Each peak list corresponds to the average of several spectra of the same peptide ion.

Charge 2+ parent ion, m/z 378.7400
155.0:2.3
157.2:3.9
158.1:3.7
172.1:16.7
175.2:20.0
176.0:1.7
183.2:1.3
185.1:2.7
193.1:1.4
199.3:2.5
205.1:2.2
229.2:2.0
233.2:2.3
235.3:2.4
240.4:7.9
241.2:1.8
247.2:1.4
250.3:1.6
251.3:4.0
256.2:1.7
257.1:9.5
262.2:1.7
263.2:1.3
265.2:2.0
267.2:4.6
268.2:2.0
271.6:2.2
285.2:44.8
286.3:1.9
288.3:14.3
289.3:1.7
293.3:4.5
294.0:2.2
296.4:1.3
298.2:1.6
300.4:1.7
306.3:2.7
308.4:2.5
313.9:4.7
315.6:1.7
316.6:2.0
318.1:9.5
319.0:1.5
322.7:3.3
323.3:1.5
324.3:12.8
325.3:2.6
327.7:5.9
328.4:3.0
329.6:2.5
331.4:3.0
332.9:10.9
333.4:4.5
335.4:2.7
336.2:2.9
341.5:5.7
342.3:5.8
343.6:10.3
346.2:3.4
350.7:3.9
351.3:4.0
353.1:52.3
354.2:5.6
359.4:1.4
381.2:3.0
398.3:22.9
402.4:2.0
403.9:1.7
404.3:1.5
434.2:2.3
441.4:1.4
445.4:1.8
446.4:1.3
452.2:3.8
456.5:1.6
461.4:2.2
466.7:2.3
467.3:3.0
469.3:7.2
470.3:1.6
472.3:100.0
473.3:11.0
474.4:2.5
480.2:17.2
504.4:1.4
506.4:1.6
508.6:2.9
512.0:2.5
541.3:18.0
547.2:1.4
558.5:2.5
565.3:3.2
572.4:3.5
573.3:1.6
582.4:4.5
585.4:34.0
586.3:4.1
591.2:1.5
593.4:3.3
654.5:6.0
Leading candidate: GNLIALR 99%
Mods: none
Calculated monoisotopic mass: 755.4654 Da
Bond coverage: 5 of 6
Source protein: Sensor protein KdpD (kdpD, P21865)
Order not shown by the fragments: G1-N2
Fragment assignments: 175.2 = y1; 288.3 = y2; 472.3 = y4; 585.4 = y5; 172.1 = b2; 285.2 = b3; 398.3 = b4; 469.3 = b5; 582.4 = b6; 155.0 = b2-NH3; 267.2 = b3-H2O; 381.2 = b4-NH3; 257.1 = a3; 470.3 = b5+i; 473.3 = y4+i; 586.3 = y5+i

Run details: The sample under study is from Escherichia coli. The data were collected using CID fragmentation. Fragments were measured at unit resolution, so match them within 0.5 m/z.